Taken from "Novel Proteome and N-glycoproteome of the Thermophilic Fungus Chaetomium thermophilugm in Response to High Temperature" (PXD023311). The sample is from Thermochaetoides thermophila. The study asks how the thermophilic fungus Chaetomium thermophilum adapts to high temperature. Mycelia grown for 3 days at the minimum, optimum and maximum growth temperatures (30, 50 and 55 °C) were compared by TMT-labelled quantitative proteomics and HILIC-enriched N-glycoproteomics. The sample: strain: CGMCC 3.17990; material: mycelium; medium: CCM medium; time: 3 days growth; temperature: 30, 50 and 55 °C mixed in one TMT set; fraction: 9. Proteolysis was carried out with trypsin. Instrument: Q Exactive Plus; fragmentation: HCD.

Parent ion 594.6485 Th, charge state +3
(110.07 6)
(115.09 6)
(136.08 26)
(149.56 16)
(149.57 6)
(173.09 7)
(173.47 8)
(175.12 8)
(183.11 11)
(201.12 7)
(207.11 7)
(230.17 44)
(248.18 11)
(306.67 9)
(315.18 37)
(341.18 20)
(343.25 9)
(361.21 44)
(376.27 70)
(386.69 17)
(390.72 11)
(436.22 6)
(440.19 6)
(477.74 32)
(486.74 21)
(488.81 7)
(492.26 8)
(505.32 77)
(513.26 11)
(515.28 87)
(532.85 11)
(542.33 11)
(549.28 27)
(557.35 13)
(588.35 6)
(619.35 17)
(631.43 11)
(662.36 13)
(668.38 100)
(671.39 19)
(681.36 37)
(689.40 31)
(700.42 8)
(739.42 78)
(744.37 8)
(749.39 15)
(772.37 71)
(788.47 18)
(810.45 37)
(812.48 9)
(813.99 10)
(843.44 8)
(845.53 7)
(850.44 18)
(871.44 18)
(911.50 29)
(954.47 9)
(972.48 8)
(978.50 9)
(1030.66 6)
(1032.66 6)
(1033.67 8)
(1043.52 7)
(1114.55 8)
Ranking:
* [TMT6plex]-MPGPC[Carbamidomethyl]VTAAYEK[TMT6plex] (99%)
Mods: a TMT 6/10/11-plex tag on the N-terminus, carbamidomethylation on C5 and a TMT 6/10/11-plex tag on K12 | Formula: C73[13C]8H130N16[15N]2O22S2 | Calculated mass: 1780.9258 Da | Mass error: -1.2 ppm | Intensity explained: 57% | Backbone bonds with an ion: 9 of 11 | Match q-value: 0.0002 | Taxon: Chaetomium thermophilum | Observed mass: 1780.924 Da | Residues whose order the peaks leave open: P2-G3, P4-C5
Fragment assignments:
mz,ion
136.08,imm. Y
173.09,int. TA
183.11,int. VT-H2O
201.12,int. VT
230.17,cleaved tag
361.21,b1
376.27,y1
505.32,y2
515.28,b3
668.38,y3
739.42,y4
744.37,a5
772.37,b5
810.45,y5
843.44,a6
871.44,b6
911.50,y6
954.47,b7-H2O
972.48,b7
1043.52,b8
1114.55,b9